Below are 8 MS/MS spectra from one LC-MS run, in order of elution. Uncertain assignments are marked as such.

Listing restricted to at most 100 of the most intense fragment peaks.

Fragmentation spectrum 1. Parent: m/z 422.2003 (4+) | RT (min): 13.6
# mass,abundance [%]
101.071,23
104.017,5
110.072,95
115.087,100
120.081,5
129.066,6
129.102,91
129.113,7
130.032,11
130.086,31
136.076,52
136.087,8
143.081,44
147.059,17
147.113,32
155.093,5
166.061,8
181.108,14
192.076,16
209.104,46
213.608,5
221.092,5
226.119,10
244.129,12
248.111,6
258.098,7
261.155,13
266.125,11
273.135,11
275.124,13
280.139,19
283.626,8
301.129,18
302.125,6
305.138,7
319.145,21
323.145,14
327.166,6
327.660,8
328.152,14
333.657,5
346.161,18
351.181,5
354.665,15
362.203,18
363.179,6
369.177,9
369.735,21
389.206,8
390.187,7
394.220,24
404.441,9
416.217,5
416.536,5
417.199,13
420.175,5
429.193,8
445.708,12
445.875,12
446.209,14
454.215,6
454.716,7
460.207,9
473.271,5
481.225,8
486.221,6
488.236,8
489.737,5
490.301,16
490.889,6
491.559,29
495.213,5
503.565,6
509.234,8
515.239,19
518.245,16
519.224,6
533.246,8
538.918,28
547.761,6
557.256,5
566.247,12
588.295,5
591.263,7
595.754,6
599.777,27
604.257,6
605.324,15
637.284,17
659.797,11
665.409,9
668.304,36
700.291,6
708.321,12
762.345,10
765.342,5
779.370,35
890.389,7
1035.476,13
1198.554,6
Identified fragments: 147.113 (y1 +K) | 261.155 (y2 +N) | 362.203 (y3 +T) | 490.301 (y4 +K) | 605.324 (y5 +D) | 489.737 (y8++ +AQC(+71.04)) | 1035.476 (y9 +G) | 518.245 (y9++) | 1198.554 (y10 +Y) | 599.777 (y10++) | 668.304 (y11++ +H) | 445.875 (y11+++) | 491.559 (y12+++ +H) | 515.239 (y13+++ +A) | 538.918 (y14+++ +A) | 404.441 (y14++++) | 143.081 (b2 +AA) | 351.181 (b4 +AH) | 488.236 (b5 +H) | 708.321 (b7 +YG) | 354.665 (b7++) | 779.370 (b8 +A) | 390.187 (b8++) | 454.215 (b9++ +Q) | 129.102 (y1-H2O) | 130.086 (y1-NH3) | 244.129 (y2-NH3) | 473.271 (y4-NH3) | 588.295 (y5-NH3) | 762.345 (y6-NH3) | 445.708 (y7-NH3++) | 481.225 (y8-NH3++) | 509.234 (y9-H2O++) | 591.263 (y10-NH3++) | 659.797 (y11-NH3++) | 890.389 (b9-NH3) | 115.087 (a2) | 129.066 (internal GA) | 181.108 (internal AH-CO) | 209.104 (internal AH) | 221.092 (internal YG) | 273.135 (internal HY-CO) | 275.124 (internal HH) | 280.139 (internal AAH) | 301.129 (internal HY) | 346.161 (internal AHH) | 417.199 (internal AAHH) | 495.213 (internal HHYG) | 519.224 (internal C(+71.04)DKT) | 101.071 (immonium Q) | 110.072 (immonium H) | 136.076 (immonium Y) | 446.209 (y11+++ M+1) | 454.716 (b9++ M+1)
Best match: AAAHHYGAQC(+71.04)DKTNK (confidence 75%) or something else (confidence 25%)
Observed mass: 1684.772 Da

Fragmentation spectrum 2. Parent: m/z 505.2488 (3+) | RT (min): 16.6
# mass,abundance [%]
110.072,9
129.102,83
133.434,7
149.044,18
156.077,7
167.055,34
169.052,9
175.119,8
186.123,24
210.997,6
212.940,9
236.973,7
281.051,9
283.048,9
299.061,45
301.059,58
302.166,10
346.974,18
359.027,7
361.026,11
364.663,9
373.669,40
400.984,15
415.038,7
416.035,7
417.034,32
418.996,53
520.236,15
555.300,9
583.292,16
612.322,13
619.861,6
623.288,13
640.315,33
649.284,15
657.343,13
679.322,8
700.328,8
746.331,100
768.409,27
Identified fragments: 175.119 (y1 +R) | 520.236 (y4 +ETS(+27.99)) | 649.284 (y5 +E) | 746.331 (y6 +P) | 373.669 (y6++) | 679.322 (y13++) | 583.292 (b6) | 640.315 (b7 +G) | 768.409 (b8 +K) | 364.663 (y6-H2O++) | 623.288 (b7-NH3) | 555.300 (a6) | 612.322 (a7)
Best match: RPGGSQGKPEETS(+27.99)R (confidence 55%) or RPGGSQGKPEET(+27.99)SR (confidence 30%)
Protein match: Transmembrane protein 143 (Tmem143, Q8VD26); Location: 376-389; Observed mass: 1512.725 Da

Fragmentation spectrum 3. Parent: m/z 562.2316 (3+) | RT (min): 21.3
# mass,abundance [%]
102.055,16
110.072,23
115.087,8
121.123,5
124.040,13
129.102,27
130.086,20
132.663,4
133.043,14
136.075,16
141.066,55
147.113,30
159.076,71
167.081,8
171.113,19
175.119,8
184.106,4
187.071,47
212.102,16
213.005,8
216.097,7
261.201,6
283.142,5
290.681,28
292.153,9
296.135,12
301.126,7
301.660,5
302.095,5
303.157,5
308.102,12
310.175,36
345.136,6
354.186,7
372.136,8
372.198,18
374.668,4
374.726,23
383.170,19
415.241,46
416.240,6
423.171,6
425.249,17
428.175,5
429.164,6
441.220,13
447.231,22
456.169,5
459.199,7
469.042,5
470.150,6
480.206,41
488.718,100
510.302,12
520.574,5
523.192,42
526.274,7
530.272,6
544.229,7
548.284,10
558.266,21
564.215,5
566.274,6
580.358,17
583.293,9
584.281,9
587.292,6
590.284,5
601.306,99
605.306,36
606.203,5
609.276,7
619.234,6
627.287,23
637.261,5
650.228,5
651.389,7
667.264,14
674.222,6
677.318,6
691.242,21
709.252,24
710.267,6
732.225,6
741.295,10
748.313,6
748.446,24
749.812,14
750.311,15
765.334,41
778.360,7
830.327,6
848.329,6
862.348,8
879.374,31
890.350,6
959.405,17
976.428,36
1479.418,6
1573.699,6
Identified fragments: 147.113 (y1 +K) | 310.175 (y2 +Y) | 447.231 (y3 +H) | 548.284 (y4 +T) | 605.306 (y5 +G) | 303.157 (y5++) | 765.334 (y6 +C(+57.02)) | 383.170 (y6++) | 879.374 (y7 +N) | 976.428 (y8 +P) | 488.718 (y8++) | 564.215 (y9++ +C(+47.98)) | 749.812 (y12++ +SQR) | 187.071 (b2 +GE) | 558.266 (b5 +SQR) | 709.252 (b6 +C(+47.98)) | 129.102 (y1-H2O) | 130.086 (y1-NH3) | 530.272 (y4-H2O) | 587.292 (y5-H2O) | 748.313 (y6-NH3) | 862.348 (y7-NH3) | 959.405 (y8-NH3) | 480.206 (y8-NH3++) | 741.295 (y12-NH3++) | 691.242 (b6-H2O) | 159.076 (a2) | 184.106 (internal PN-CO) | 212.102 (internal PN) | 216.097 (internal SQ) | 296.135 (internal GTH) | 308.102 (internal RC(+47.98)) | 354.186 (internal SQR-H2O) | 372.136 (internal PNC(+57.02)) | 372.198 (internal SQR) | 456.169 (internal C(+57.02)GTH) | 459.199 (internal GTHY) | 523.192 (internal SQRC(+47.98)) | 667.264 (internal PNC(+57.02)GTH) | 102.055 (immonium E) | 110.072 (immonium H) | 133.043 (immonium C(cam)) | 136.075 (immonium Y) | 750.311 (y12++ M+1)
Best match: GESQRC(+47.98)PNC(+57.02)GTHYK (confidence 90%)
Theoretical neutral mass: 1683.6730 Da; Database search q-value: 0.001; Observed mass: 1683.673 Da

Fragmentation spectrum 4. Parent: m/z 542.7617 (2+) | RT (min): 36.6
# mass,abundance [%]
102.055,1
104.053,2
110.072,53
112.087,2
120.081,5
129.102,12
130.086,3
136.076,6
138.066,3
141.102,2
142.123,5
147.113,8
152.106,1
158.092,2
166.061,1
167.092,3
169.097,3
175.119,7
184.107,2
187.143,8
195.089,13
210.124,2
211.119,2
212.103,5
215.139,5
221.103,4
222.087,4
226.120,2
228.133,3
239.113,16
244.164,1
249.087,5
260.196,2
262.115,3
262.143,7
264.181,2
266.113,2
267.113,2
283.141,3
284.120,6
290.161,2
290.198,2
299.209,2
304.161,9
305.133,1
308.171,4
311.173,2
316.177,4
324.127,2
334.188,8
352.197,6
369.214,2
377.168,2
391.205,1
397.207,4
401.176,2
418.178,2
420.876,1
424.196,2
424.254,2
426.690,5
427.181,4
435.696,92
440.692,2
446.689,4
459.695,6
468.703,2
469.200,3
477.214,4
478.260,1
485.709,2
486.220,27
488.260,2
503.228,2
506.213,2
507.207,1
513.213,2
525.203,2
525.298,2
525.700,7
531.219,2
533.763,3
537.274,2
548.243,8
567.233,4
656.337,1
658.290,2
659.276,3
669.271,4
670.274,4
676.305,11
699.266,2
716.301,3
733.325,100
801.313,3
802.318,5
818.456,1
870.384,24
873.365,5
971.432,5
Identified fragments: 175.119 (y1 +R) | 304.161 (y2 +E) | 401.176 (y3 +D(-18.01)) | 548.243 (y4 +F) | 676.305 (y5 +Q) | 733.325 (y6 +G) | 870.384 (y7 +H) | 435.696 (y7++) | 971.432 (y8 +T) | 486.220 (y8++) | 215.139 (b2 +IT) | 352.197 (b3 +H) | 537.274 (b5 +GQ) | 158.092 (y1-NH3) | 531.219 (y4-NH3) | 266.113 (y4-NH3++) | 658.290 (y5-H2O) | 659.276 (y5-NH3) | 716.301 (y6-NH3) | 426.690 (y7-H2O++) | 427.181 (y7-NH3++) | 477.214 (y8-H2O++) | 334.188 (b3-H2O) | 391.205 (b4-H2O) | 187.143 (a2) | 167.092 (internal HG-CO) | 195.089 (internal HG) | 211.119 (internal TH-CO) | 221.103 (internal TH-H2O) | 239.113 (internal TH) | 424.196 (internal THGQ) | 102.055 (immonium E) | 110.072 (immonium H) | 112.087 (immonium R-NH3) | 120.081 (immonium F)
Best match: ITHGQFD(-18.01)ER (confidence 90%)
Theoretical neutral mass: 1083.5098 Da; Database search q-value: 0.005; Protein match: Creatine kinase S-type, mitochondrial (Ckmt2, Q6P8J7); Location: 150-158; Observed mass: 1083.509 Da

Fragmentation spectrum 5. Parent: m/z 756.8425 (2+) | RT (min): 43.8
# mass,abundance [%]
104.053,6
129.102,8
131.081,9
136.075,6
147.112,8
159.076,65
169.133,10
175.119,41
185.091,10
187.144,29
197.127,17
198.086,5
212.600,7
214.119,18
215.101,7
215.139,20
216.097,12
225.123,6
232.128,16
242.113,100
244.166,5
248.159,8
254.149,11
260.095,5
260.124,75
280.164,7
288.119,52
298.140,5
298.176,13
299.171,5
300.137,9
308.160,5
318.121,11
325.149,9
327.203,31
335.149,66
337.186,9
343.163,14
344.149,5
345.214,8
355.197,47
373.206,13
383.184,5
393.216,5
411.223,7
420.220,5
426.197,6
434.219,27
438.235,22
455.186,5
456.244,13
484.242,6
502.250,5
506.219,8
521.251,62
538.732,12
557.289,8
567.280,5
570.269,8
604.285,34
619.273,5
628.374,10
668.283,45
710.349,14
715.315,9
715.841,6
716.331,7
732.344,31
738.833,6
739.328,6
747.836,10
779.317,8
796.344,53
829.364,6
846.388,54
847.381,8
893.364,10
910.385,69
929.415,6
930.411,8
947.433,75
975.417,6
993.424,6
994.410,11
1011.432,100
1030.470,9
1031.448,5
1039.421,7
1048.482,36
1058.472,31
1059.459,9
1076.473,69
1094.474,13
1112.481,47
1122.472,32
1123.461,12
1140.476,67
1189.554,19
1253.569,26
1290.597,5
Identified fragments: 175.119 (y1 +R) | 335.149 (y2 +C(+57.02)) | 434.219 (y3 +V) | 521.251 (y4 +S) | 668.283 (y5 +M(+15.99)) | 796.344 (y6 +Q) | 910.385 (y7 +N) | 1011.432 (y8 +T) | 506.219 (y8++) | 1140.476 (y9 +T(+27.99)) | 1253.569 (y10 +L) | 159.076 (b2 +TG) | 260.124 (b3 +T) | 373.206 (b4 +L) | 502.250 (b5 +T(+27.99)) | 318.121 (y2-NH3) | 604.285 (y5-CH4SO) | 732.344 (y6-CH4SO) | 779.317 (y6-NH3) | 846.388 (y7-CH4SO) | 893.364 (y7-NH3) | 947.433 (y8-CH4SO) | 993.424 (y8-H2O) | 994.410 (y8-NH3) | 1076.473 (y9-CH4SO) | 1122.472 (y9-H2O) | 1189.554 (y10-CH4SO) | 242.113 (b3-H2O) | 355.197 (b4-H2O) | 484.242 (b5-H2O) | 975.417 (b9-NH3) | 131.081 (a2) | 232.128 (a3) | 345.214 (a4) | 747.836 (p-H2O++) | 187.144 (internal TL-CO) | 197.127 (internal TL-H2O) | 198.086 (internal TN-H2O) | 215.139 (internal TL) | 216.097 (internal TN) | 104.053 (immonium M)
Best match: TGTLT(+27.99)TNQM(+15.99)SVC(+57.02)R (confidence 90%)
Theoretical neutral mass: 1511.6708 Da; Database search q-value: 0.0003; Observed mass: 1511.670 Da

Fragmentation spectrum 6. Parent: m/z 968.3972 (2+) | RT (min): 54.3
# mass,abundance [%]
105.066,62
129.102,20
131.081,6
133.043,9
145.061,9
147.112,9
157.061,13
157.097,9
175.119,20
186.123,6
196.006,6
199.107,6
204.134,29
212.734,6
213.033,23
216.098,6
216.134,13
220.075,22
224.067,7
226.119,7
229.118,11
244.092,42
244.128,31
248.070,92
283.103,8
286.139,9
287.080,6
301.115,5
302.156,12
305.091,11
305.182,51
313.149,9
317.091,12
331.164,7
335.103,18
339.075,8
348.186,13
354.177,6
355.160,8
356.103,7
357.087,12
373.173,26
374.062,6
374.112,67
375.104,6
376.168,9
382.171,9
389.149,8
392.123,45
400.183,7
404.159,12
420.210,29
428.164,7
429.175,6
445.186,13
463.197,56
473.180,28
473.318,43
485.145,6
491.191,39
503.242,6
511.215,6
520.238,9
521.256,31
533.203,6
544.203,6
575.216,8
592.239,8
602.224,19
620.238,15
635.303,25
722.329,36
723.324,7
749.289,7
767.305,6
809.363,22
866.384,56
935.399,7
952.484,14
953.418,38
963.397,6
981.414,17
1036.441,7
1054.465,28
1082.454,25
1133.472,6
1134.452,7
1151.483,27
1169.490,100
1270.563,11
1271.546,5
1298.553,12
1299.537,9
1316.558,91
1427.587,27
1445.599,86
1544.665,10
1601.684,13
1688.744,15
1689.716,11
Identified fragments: 147.112 (y1 +K) | 204.134 (y2 +G) | 305.182 (y3 +T) | 420.210 (y4 +D) | 521.256 (y5 +T) | 635.303 (y6 +N) | 722.329 (y7 +S) | 809.363 (y8 +S) | 866.384 (y9 +G) | 953.418 (y10 +S) | 1054.465 (y11 +T) | 1169.490 (y12 +S(+27.99)) | 1316.558 (y13 +F) | 1445.599 (y14 +E) | 1544.665 (y15 +V) | 1601.684 (y16 +G) | 248.070 (b2 +SC(+57.02)) | 335.103 (b3 +S) | 392.123 (b4 +G) | 491.191 (b5 +V) | 620.238 (b6 +E) | 767.305 (b7 +F) | 129.102 (y1-H2O) | 186.123 (y2-H2O) | 503.242 (y5-H2O) | 935.399 (y10-H2O) | 1036.441 (y11-H2O) | 1151.483 (y12-H2O) | 1298.553 (y13-H2O) | 1299.537 (y13-NH3) | 1427.587 (y14-H2O) | 317.091 (b3-H2O) | 374.112 (b4-H2O) | 473.180 (b5-H2O) | 602.224 (b6-H2O) | 749.289 (b7-H2O) | 220.075 (a2) | 463.197 (a5) | 592.239 (a6) | 145.061 (internal SG) | 157.097 (internal GV) | 216.098 (internal NT) | 226.119 (internal SGV-H2O) | 229.118 (internal VE) | 244.128 (internal SGV) | 286.139 (internal GVE) | 287.080 (internal C(+57.02)SG-H2O) | 305.091 (internal C(+57.02)SG) | 373.173 (internal SGVE) | 404.159 (internal C(+57.02)SGV) | 133.043 (immonium C(cam))
Best match: SC(+57.02)SGVEFS(+27.99)TSGSSNTDTGK (confidence 60%) or SC(+57.02)SGVEFSTS(+27.99)GSSNTDTGK (confidence 15%) or SC(+57.02)SGVEFST(+27.99)SGSSNTDTGK (confidence 15%)
Protein match: Non-selective voltage-gated ion channel VDAC2 (Vdac2, Q60930); Location: 47-65; Observed mass: 1934.780 Da

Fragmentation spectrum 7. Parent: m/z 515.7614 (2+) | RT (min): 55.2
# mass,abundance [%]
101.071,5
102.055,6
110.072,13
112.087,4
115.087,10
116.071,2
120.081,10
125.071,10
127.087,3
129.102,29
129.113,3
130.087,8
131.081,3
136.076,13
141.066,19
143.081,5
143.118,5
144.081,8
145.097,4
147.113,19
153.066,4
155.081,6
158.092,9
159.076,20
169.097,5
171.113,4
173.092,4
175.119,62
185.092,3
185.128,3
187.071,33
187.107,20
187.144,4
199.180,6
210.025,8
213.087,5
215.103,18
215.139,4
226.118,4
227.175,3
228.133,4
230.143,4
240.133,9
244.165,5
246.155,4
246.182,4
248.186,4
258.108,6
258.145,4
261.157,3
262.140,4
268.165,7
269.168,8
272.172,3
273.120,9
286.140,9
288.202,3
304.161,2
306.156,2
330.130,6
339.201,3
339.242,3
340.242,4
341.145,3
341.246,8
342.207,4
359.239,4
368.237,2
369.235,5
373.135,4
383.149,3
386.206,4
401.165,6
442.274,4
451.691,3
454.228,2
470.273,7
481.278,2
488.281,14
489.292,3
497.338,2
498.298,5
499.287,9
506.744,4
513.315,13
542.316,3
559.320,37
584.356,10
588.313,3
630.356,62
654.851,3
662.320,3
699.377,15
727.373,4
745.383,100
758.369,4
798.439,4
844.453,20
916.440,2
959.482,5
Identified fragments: 175.119 (y1 +R) | 246.155 (y2 +A) | 359.239 (y3 +L) | 488.281 (y4 +T(+27.99)) | 559.320 (y5 +A) | 630.356 (y6 +A) | 745.383 (y7 +D) | 844.453 (y8 +V) | 959.482 (y9 +D) | 187.071 (b2 +AD) | 286.140 (b3 +V) | 401.165 (b4 +D) | 158.092 (y1-NH3) | 470.273 (y4-H2O) | 727.373 (y7-H2O) | 159.076 (a2) | 258.145 (a3) | 115.087 (internal AA-CO) | 143.081 (internal AA) | 185.128 (internal LA) | 187.107 (internal DV-CO) | 215.103 (internal DV) | 258.108 (internal DAA) | 330.130 (internal DVD) | 112.087 (immonium R-NH3) | 129.113 (immonium R)
Best match: ADVDAAT(+27.99)LAR (confidence 90%)
Theoretical neutral mass: 1029.5091 Da; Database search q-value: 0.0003; Protein match: Desmin (Des, P31001); Location: 212-221; Observed mass: 1029.508 Da

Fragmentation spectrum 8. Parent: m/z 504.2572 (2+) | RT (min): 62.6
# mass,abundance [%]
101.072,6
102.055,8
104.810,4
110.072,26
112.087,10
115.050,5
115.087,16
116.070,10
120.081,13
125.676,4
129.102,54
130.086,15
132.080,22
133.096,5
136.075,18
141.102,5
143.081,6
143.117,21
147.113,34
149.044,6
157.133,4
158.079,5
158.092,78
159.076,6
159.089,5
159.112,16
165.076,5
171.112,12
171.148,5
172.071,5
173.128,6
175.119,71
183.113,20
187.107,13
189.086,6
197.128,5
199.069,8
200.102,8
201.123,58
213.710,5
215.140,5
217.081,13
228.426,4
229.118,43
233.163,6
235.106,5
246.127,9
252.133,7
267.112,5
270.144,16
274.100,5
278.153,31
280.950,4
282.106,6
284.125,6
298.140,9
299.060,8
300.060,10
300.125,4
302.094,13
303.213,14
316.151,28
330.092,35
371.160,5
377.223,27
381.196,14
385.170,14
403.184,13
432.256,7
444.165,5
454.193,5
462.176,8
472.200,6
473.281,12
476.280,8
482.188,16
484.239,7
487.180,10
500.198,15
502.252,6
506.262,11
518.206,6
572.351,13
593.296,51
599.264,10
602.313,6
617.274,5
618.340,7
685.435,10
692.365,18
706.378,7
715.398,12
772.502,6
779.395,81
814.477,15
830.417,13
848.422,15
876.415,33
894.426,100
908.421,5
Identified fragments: 147.113 (y1 +K) | 278.153 (y2 +M) | 377.223 (y3 +V) | 506.262 (y4 +E) | 593.296 (y5 +S) | 692.365 (y6 +V) | 779.395 (y7 +S) | 894.426 (y8 +S(+27.99)) | 229.118 (b2 +IS(+27.99)) | 316.151 (b3 +S) | 502.252 (b5 +VS) | 129.102 (y1-H2O) | 130.086 (y1-NH3) | 381.196 (y7-H2O++) | 876.415 (y8-H2O) | 298.140 (b3-H2O) | 484.239 (b5-H2O) | 201.123 (a2) | 403.184 (internal SVSE) | 102.055 (immonium E)
Best match: IS(+27.99)SVSEVMK (confidence 80%) or ISS(+27.99)VSEVMK (confidence 10%)
Protein match: MICOS complex subunit Mic60 (Immt, Q8CAQ8); Location: 111-119; Observed mass: 1006.500 Da

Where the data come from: The sample originates from Mus musculus. Conditions of this sample: genotype: wild type; material: heart; extract: integral membrane fraction (carbonate-extracted); time: adult. Protease used: trypsin.